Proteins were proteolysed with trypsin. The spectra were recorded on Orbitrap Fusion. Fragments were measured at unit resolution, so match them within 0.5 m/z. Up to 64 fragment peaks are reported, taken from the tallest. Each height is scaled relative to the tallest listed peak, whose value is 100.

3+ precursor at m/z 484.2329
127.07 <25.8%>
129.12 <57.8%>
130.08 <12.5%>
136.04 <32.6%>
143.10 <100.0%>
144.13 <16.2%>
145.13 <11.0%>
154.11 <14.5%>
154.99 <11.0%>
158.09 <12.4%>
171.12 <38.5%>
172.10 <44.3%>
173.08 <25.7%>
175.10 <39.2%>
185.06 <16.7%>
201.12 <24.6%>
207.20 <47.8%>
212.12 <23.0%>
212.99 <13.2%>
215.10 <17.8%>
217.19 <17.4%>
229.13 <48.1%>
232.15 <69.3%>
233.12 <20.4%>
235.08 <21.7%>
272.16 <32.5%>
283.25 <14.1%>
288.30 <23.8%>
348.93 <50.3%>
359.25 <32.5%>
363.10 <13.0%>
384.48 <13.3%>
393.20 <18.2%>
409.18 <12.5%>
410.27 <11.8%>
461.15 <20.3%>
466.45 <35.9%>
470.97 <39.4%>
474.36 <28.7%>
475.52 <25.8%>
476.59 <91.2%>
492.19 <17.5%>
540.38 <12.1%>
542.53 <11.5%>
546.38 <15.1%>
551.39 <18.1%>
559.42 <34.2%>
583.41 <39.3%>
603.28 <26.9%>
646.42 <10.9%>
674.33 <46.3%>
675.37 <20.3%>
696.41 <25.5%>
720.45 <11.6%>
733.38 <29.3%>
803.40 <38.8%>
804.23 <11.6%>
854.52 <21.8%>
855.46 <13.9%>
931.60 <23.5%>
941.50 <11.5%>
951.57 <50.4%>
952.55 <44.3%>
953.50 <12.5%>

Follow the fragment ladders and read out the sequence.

The precursor has m/z 484.2329 and charge 3+, which gives a neutral mass of 1449.677 Da.

The y ions, taken from the C-terminus, build up from water plus a proton (19.018):
y1 175.10: +156.08 = R
y2 288.30: +113.20 = L/I
y3 359.25: +70.95 = A
y4 474.36: +115.11 = D
y5 603.28: +128.92 = E
y6 674.33: +71.05 = A
y7 803.40: +129.07 = E
y8 931.60: +128.20 = K/Q
Mass difference, last y ion to MH+: 519.08 = residues not identified by this step

That gives (519.08 Da)(K/Q)EAEDALR; these steps do not settle the rest. L stands for leucine or isoleucine, which have the same mass.

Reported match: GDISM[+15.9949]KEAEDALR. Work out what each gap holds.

519.08 Da is GDISM[+15.9949], whose residues add up to 519.200.
Whole peptide: calculated 1449.677 Da, measured 1449.677.

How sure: firm, 99%
Assigned peaks: 175.10: y1; 288.30: y2; 359.25: y3; 474.36: y4; 603.28: y5; 674.33: y6; 803.40: y7; 931.60: y8; 466.45: y8++; 583.41: y10++; 158.09: y1-NH3; 492.19: a5; 675.37: y6 isotope; 804.23: y7 isotope